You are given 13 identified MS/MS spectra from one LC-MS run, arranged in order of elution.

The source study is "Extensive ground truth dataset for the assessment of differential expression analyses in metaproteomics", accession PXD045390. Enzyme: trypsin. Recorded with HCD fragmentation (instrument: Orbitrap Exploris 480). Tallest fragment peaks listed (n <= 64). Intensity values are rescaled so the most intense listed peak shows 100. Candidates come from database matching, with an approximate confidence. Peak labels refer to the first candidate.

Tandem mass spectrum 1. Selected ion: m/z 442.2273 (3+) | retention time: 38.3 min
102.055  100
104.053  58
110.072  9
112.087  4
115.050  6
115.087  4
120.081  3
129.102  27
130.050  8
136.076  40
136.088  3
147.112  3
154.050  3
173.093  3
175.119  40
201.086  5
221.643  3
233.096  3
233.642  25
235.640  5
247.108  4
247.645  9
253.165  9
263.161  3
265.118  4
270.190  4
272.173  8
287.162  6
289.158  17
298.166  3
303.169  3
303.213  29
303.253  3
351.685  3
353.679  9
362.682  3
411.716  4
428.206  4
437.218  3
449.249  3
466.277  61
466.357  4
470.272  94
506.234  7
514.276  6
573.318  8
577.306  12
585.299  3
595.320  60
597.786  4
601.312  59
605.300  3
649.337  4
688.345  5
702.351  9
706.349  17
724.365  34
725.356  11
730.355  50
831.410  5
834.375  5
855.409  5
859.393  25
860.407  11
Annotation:
imm E	102.055
imm M	104.053
imm R-NH3	112.087
imm Y	136.076
int AE-CO	173.093
y1	175.119
int AE	201.086
y3++	233.642
b4++	235.640
b2-NH3	253.165
b2	270.190
y4-H2O++	289.158
y4++	298.166
y2	303.213
y5-H2O++	353.679
y5++	362.682
y6++	428.206
y3-NH3	449.249
y3	466.277
b4	470.272
a5	573.318
y4-H2O	577.306
y4	595.320
y9-NH3++	597.786
b5	601.312
y5-H2O	706.349
y5	724.365
b6	730.355
y6	855.409
b7	859.393
Peptide call: LRAEMEEYKR (0.99)
Modifications: none | Monoisotopic mass: 1323.6605 Da

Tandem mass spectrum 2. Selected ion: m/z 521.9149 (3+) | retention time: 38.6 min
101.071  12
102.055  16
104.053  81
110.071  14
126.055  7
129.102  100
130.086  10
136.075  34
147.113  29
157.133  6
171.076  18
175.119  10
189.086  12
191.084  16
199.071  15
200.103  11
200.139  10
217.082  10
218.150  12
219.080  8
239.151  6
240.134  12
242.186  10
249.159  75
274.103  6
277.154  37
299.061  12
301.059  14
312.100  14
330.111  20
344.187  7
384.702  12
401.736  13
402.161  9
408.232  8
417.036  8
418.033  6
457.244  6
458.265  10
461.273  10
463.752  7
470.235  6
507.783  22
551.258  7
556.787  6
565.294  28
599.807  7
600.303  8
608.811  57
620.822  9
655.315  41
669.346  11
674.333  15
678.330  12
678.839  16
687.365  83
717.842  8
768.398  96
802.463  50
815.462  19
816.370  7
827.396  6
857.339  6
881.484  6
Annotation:
imm Q	101.071
a1	102.055
imm M	104.053
y1-H2O	129.102
y1-NH3	130.086
y1	147.113
a2	189.086
b2-H2O	199.071
b2	217.082
y2-H2O	242.186
int SDA	274.103
b3-H2O	330.111
y7++	344.187
int SDAQ	402.161
y8++	408.232
y5	461.273
y9-NH3++	463.752
y10++	507.783
y11-NH3++	556.787
y11++	565.294
y12-H2O++	599.807
y12-NH3++	600.303
y12++	608.811
y13++	674.333
y7	687.365
y14++	717.842
y8	815.462
Peptide call: ESMSDAQKPEGGSIK (0.99)
Modifications: none | Monoisotopic mass: 1562.7246 Da
Likely co-fragmented peptide: YIIGQHDAK, 2+, precursor 522.78. Ions: y2 218.150, b2 277.154, y4 470.235, y6 655.315, y7 768.398, y8 881.484

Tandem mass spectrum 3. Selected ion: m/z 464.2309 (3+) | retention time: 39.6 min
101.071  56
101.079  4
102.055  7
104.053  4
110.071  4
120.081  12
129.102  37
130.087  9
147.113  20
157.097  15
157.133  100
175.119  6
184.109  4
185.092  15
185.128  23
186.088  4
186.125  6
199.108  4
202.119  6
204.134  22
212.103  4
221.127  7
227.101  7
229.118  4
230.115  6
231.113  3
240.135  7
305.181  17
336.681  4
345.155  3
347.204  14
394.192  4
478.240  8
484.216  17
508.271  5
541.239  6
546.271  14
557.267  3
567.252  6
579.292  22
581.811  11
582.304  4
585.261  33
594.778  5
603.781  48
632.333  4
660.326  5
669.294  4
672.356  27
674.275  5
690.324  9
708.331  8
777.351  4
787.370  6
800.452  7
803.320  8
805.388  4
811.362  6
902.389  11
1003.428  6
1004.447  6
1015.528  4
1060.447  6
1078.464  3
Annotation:
imm E	102.055
y1-H2O	129.102
y1-NH3	130.087
y1	147.113
a2	157.133
b2	185.128
y2-H2O	186.125
y2	204.134
y3	305.181
y10++	546.271
y11-H2O++	594.778
y11++	603.781
y12++	660.326
Peptide call: ALDSAERDEVTGK (0.99)
Modifications: none | Monoisotopic mass: 1389.6736 Da
Likely co-fragmented peptide: RPDDTPETMTAR, 3+, precursor 463.89. Ions: y1 175.119, y3 347.204, b4 484.216, y5 579.292, b5 585.261, y6 708.331, y7 805.388, b7 811.362

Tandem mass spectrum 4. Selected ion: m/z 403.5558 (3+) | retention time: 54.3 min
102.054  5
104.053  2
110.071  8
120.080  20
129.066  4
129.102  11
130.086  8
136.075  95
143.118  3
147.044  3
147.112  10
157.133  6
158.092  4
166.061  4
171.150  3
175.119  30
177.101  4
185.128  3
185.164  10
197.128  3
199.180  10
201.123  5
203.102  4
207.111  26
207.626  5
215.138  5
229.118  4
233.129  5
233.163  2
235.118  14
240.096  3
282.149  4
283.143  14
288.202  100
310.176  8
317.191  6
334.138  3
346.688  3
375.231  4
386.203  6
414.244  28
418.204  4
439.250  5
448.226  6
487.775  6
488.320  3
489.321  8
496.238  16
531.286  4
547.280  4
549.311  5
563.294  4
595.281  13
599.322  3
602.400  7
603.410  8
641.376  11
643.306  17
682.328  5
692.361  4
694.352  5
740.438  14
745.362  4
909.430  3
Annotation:
imm H	110.071
imm Y	136.075
y1-NH3	158.092
y1	175.119
a2	207.111
y4++	207.626
y3	317.191
y4	414.244
y8++	439.250
int PHVN	448.226
y9++	487.775
y6	641.376
b6	682.328
y7	740.438
Peptide call: YAPHVNLPAAR (0.99)
Modifications: none | Monoisotopic mass: 1207.6462 Da

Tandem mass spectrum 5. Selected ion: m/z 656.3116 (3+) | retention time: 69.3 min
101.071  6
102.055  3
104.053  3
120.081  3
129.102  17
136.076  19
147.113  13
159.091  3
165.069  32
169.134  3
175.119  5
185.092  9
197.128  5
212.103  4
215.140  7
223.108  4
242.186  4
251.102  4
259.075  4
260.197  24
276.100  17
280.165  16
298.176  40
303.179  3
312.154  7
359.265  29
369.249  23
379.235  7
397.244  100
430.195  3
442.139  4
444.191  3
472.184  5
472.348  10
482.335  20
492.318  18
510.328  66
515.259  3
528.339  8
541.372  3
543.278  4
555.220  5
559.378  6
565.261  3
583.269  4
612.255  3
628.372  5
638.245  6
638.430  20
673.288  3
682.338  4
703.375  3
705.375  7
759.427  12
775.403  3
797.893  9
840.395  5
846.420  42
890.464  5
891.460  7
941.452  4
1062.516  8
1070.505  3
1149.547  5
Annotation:
imm Q	101.071
imm E	102.055
imm M	104.053
y1-H2O	129.102
imm Y	136.076
y1	147.113
imm W	159.091
b2-CH4SO	212.103
y2-H2O	242.186
b2-NH3	259.075
y2	260.197
b2	276.100
b11-H2O++	673.288
y6	705.375
y13++	797.893
y14++	846.420
y7	891.460
Peptide call: M[+15.9949]QPPEAYDKWTTNELK (0.90)
Modifications: oxidation on M1 | Monoisotopic mass: 1965.9142 Da
Likely co-fragmented peptide: YSGDMPVDTLSK, 2+, precursor 656.81. Ions: b2 251.102, y7 759.427, y8 890.464, y10 1062.516, y11 1149.547

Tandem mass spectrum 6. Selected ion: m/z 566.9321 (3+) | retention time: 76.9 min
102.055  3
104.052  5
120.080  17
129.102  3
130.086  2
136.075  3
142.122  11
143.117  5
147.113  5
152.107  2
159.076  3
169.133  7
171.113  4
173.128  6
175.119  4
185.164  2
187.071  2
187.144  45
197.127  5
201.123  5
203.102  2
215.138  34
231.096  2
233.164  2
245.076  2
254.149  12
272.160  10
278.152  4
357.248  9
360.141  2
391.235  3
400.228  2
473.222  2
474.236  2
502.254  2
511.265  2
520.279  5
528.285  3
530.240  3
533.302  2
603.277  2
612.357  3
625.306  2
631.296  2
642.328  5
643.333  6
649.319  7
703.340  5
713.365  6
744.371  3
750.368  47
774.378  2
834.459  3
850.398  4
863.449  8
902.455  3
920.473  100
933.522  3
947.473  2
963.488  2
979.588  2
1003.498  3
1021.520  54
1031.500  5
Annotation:
imm E	102.055
imm M	104.052
imm F	120.080
imm Y	136.075
y1	175.119
y3	400.228
y8++	474.236
y4-NH3	511.265
y4	528.285
b5-H2O	603.277
y5-NH3	625.306
y5	642.328
y6	713.365
y8	947.473
Peptide call: QEVTYMSFANQQPR (0.90)
Modifications: none | Monoisotopic mass: 1697.7832 Da
Likely co-fragmented peptide: ITGITEEIMK, 2+, precursor 567.81. Ions: y1 147.113, b2 215.138, b3 272.160, y2 278.152, y3 391.235, y4 520.279, y5 649.319, b7 744.371, y6 750.368, y7 863.449, y8 920.473, y9 1021.520

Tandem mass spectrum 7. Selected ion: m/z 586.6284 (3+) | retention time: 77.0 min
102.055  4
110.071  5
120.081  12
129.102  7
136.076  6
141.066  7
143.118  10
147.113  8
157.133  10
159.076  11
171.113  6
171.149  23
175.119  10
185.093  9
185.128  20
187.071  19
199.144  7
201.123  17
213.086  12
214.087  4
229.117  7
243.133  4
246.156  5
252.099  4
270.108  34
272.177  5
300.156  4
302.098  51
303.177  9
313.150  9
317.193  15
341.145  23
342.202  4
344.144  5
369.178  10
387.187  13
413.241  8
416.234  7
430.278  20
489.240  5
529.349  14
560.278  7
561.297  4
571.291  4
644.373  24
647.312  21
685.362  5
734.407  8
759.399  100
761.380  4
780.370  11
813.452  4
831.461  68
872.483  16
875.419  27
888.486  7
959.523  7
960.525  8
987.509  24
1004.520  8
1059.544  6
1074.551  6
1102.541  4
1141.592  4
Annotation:
imm E	102.055
imm H	110.071
a2	171.149
y1	175.119
b2	199.144
y5	561.297
y10++	571.291
y14++	780.370
y9	1004.520
y10	1141.592
Peptide call: VVSEAMHGC[+57.0215]IISDALR (0.90)
Modifications: carbamidomethylation on C9 | Monoisotopic mass: 1756.8600 Da
Likely co-fragmented peptide: ADDIDDVIAAR, 2+, precursor 587.29. Ions: b2 187.071, y2 246.156, b3 302.098, y3 317.193, y4 430.278, y5 529.349, y6 644.373, y7 759.399, y8 872.483, y9 987.509, y10 1102.541

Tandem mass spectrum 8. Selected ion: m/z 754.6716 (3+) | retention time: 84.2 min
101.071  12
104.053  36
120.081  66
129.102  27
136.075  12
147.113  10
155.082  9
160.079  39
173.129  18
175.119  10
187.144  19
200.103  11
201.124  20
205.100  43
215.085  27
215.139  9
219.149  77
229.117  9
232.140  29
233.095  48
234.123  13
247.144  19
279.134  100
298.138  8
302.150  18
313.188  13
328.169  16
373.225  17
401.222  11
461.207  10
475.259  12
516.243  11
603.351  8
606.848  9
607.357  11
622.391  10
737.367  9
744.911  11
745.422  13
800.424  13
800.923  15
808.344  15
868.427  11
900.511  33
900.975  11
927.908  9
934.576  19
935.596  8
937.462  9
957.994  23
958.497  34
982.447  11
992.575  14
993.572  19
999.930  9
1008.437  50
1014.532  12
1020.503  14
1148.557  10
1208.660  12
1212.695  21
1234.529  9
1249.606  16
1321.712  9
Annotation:
imm Q	101.071
imm F	120.081
imm Y	136.075
y1	175.119
a2	219.149
b2	247.144
y13++	808.344
y15-NH3++	927.908
y8	982.447
y17-NH3++	999.930
y17++	1008.437
y10	1234.529
Peptide call: FVGSQQAFYDHNFC[+57.0215]LSGER (0.90)
Modifications: carbamidomethylation on C14 | Monoisotopic mass: 2260.9960 Da

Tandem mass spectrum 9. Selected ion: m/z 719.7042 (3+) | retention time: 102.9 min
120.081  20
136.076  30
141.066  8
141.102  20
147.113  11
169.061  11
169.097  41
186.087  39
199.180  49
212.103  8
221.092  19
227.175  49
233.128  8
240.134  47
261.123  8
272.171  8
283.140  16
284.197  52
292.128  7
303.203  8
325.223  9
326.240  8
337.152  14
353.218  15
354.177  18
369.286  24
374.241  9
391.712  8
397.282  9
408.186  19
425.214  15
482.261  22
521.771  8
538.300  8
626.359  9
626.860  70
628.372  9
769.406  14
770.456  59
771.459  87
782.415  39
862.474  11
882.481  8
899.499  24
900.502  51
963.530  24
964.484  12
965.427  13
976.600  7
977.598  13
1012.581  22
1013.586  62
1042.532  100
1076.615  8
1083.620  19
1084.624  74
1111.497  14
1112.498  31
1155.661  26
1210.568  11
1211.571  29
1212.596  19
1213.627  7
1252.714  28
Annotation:
imm F	120.081
imm Y	136.076
b2	221.092
y2	272.171
b3	292.128
y8++	482.261
y5	628.372
y13++	769.406
y7	862.474
y8	963.530
y9	1076.615
Peptide call: YGATNIEGQFITSFVEKPR (0.90)
Modifications: none | Monoisotopic mass: 2156.0902 Da
Likely co-fragmented peptide: ANPAALEPWLAGVK, 2+, precursor 718.90. Ions: y1 147.113, b2 186.087, b3 283.140, y3 303.203, b4 354.177, y4 374.241, b5 425.214, b6 538.300, y7 770.456, y8 899.499, y9 1012.581, y10 1083.620

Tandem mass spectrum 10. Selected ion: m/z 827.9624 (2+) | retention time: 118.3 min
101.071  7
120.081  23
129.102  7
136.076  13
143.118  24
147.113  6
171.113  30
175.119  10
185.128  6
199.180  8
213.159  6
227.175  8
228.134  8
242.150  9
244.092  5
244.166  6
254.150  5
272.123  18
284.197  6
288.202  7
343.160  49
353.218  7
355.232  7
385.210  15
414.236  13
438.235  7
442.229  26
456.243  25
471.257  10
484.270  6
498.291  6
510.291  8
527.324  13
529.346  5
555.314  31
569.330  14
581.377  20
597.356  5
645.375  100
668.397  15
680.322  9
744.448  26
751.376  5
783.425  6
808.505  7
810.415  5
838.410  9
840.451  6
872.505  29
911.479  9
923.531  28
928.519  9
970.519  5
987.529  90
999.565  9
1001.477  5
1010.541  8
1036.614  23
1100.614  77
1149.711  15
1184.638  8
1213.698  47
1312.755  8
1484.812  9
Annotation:
imm Q	101.071
a2	143.118
b2	171.113
y1	175.119
int LI-CO	199.180
int VL	213.159
int LI	227.175
b3	228.134
int DQ	244.092
int VGD	272.123
y2	288.202
b4	343.160
int GDVL	385.210
a5	414.236
b5	442.229
int IDQV	456.243
b6	555.314
y5-CH4SO	581.377
y5	645.375
b7	668.397
y6	744.448
b8	783.425
y7-CH4SO	808.505
y7	872.505
b9	911.479
y8-CH4SO	923.531
y8	987.529
b10	1010.541
y9-CH4SO	1036.614
y9	1100.614
y10	1213.698
y11	1312.755
y13	1484.812
Peptide call: AVGDVLIDQVPLM[+15.9949]LR (0.99)
Modifications: oxidation on M13 | Monoisotopic mass: 1653.9124 Da

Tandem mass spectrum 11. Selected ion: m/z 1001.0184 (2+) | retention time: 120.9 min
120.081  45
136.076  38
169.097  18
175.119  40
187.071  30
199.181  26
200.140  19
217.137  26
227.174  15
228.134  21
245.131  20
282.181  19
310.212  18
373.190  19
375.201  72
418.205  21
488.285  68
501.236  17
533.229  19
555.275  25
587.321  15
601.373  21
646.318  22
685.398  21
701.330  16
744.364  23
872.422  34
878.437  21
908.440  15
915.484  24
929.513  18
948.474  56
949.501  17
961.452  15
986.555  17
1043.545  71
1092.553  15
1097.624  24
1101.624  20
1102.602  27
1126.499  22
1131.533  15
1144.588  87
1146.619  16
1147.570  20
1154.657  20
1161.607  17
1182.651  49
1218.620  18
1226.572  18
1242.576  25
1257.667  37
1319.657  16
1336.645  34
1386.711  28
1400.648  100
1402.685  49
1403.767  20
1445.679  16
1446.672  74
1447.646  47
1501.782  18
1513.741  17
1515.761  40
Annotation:
y1	175.119
a2	217.137
int GGL	228.134
b2	245.131
b4	373.190
y3	418.205
y4	533.229
y5	646.318
b7	744.364
y8	929.513
y10	1043.545
y11	1144.588
y12	1257.667
y13	1386.711
y14	1515.761
Peptide call: MIAGLEEITGGGLLLDNER (0.99)
Modifications: none | Monoisotopic mass: 2000.0248 Da

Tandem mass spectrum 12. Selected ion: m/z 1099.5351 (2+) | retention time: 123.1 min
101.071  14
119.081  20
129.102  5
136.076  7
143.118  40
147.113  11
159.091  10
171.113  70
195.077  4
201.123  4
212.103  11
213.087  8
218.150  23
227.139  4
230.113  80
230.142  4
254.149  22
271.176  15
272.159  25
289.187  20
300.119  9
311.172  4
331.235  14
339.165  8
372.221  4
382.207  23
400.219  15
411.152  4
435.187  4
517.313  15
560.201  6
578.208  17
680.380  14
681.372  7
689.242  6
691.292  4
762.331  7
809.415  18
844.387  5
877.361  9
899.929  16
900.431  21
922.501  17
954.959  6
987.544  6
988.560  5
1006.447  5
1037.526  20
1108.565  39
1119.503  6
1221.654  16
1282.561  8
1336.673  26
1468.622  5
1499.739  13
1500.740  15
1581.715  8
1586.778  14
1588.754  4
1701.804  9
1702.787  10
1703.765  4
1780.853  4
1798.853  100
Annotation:
imm Q	101.071
y1-H2O	129.102
imm Y	136.076
a2	143.118
y1	147.113
imm W	159.091
b2	171.113
y2-NH3	201.123
int TQ-H2O	212.103
int PD	213.087
y2	218.150
int TQ	230.113
b3-H2O	254.149
b3	272.159
int PDS	300.119
y3	331.235
a4	372.221
b4-H2O	382.207
b4	400.219
y4	517.313
int PDSYD	578.208
y5	680.380
int PDSYDI	691.292
y6	809.415
b8-H2O	844.387
y15++	899.929
y15++ iso1	900.431
y7	922.501
y16-H2O++	954.959
y8	1037.526
y9	1108.565
y10	1221.654
y11	1336.673
y12	1499.739
y12 iso1	1500.740
y13	1586.778
y14	1701.804
y15-H2O	1780.853
y15	1798.853
Peptide call: AVTQPDSYDIADIEYWIAK (0.99)
Modifications: none | Monoisotopic mass: 2197.0579 Da

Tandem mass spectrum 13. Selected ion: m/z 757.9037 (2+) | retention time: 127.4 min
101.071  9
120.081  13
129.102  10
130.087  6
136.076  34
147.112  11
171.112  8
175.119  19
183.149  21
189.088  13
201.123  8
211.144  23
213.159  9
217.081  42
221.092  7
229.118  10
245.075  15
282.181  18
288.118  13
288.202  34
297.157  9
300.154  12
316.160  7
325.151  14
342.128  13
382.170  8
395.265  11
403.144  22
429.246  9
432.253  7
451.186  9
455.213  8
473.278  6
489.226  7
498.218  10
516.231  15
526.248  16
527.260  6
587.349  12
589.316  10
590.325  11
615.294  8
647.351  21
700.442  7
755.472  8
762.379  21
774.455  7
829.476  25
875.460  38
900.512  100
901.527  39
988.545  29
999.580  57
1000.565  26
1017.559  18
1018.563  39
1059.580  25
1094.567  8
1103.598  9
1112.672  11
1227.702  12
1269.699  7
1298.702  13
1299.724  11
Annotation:
y1	175.119
a2	189.088
b2	217.081
b3	288.118
y2	288.202
int ADL	300.154
b4	403.144
b5-H2O	498.218
b5	516.231
y5	587.349
b6	615.294
y6	700.442
y7	829.476
y8	900.512
y9	999.580
y10	1112.672
y11	1227.702
Peptide call: SEADLVAELVAELR (0.99)
Modifications: none | Monoisotopic mass: 1513.7988 Da
Likely co-fragmented peptide: DEPLAILDFPDIR, 2+, precursor 757.40. Ions: b2 245.075, b3 342.128, b4 455.213, b5 526.248, y5 647.351, y6 762.379, y7 875.460, y8 988.545, y9 1059.580